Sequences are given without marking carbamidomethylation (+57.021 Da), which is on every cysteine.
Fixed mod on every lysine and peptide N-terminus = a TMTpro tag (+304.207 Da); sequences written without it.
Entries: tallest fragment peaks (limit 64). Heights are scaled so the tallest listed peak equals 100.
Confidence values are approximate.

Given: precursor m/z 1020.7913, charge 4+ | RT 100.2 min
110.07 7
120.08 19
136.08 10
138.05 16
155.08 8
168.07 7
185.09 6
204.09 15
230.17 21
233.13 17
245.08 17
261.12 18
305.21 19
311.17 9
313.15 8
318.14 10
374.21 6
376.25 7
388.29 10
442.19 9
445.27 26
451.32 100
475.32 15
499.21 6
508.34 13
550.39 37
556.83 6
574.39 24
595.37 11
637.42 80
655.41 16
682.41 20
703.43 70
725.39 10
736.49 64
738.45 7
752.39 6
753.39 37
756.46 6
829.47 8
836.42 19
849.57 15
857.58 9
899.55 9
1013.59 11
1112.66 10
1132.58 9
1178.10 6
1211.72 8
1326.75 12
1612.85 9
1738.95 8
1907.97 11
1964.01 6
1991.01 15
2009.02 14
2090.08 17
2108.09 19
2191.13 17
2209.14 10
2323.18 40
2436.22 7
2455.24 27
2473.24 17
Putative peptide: GLVEPVNVVDNGDGTHTVTYTPSQEGPYIVSVK
Match probability: 0.99
Modifications: only the fixed ones
Theoretical neutral mass: 4079.1348 Da
Error: +0.3 ppm
Explained intensity: 67%
Cleavages seen: 19 of 32
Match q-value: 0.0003
Protein match: Filamin-B (Flnb, Q80X90)
Position in protein: 1464-1496
Taxon: Mus musculus
Peak identities: 451.32 y1; 637.42 y3; 703.43 b4; 736.49 y4; 550.39 y2; 2455.24 b21-H2O; 574.39 b3; 305.21 intact tag; 2108.09 b18; 261.12 internal-PY; 2191.13 b19-H2O; 2090.08 b18-H2O; 233.13 internal-PY-CO; 2473.24 b21; 849.57 y5; 475.32 b2; 1991.01 b17-H2O; 2009.02 b17; 1326.75 b10; 1013.59 b7; 1907.97 b16; 1112.66 b8; 2209.14 b19; 136.08 immonium Y; 318.14 internal-GPY; 311.17 internal-PVN; 1612.85 b13; 899.55 b6; 442.19 internal-PSQE; 1211.72 b9; 313.15 internal-PSQ; 155.08 internal-GP; 110.07 immonium H; 1178.10 b20-NH3(2+); 499.21 internal-PSQEG; 185.09 internal-PS; 374.21 internal-PYI

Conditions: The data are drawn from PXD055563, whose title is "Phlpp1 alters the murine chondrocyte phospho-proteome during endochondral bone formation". The sample was prepared from Mus musculus. The sample: material: chondrocytes; extract: phosphopeptide enriched (Fe-NTA); fraction: 02. Digestion enzyme: trypsin. Spectra were acquired on Orbitrap Fusion Lumos.